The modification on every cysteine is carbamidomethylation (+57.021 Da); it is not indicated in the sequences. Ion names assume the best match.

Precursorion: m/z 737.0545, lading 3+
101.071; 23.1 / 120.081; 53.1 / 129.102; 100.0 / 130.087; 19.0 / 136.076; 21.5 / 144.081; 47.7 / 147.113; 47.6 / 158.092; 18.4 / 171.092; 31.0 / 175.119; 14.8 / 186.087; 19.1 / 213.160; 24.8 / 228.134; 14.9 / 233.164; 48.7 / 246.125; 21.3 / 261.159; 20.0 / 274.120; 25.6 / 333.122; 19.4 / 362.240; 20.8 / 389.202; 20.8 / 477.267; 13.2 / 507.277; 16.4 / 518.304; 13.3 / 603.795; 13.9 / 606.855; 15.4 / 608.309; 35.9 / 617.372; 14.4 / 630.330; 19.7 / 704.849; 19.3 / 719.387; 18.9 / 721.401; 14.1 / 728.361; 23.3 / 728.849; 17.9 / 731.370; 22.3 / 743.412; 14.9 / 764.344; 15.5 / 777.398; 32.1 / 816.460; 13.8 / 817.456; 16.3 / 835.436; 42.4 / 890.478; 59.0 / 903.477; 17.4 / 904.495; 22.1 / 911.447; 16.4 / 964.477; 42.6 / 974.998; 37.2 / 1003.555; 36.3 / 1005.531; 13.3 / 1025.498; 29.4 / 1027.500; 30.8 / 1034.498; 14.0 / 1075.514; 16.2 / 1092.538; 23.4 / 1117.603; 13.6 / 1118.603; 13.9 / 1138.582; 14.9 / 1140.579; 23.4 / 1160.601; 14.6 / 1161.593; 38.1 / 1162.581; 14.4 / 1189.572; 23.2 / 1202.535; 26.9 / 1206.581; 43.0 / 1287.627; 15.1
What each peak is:
147.11 y1
362.24 y3
477.27 y4
608.31 y5
721.40 y6
835.44 y7
964.48 y8
1092.54 y9
1206.58 y10
603.80 y10++
975.00 y16++
261.16 b2
518.30 b4
617.37 b5
777.40 b6
389.20 b6++
890.48 b7
1003.56 b8
1117.60 b9
129.10 y1-H2O
130.09 y1-NH3
1075.51 y9-NH3
233.16 a2
731.37 parent-NH3+++
228.13 int(LN)
274.12 int(CL)
101.07 imm. Q
120.08 imm. F
1118.60 b9 M+1
Ranking:
1. FLKEVCLLNQENIMDSKK | 0.90
Mods: only the fixed ones | Explained intensity: 55% | Cleavages seen: 14 of 17

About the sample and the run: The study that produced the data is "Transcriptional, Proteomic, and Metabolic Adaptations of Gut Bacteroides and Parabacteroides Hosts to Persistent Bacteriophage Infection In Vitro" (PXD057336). The protein sample was treated with trypsin for digestion. Spectra from Orbitrap Exploris 480, fragmentation method HCD.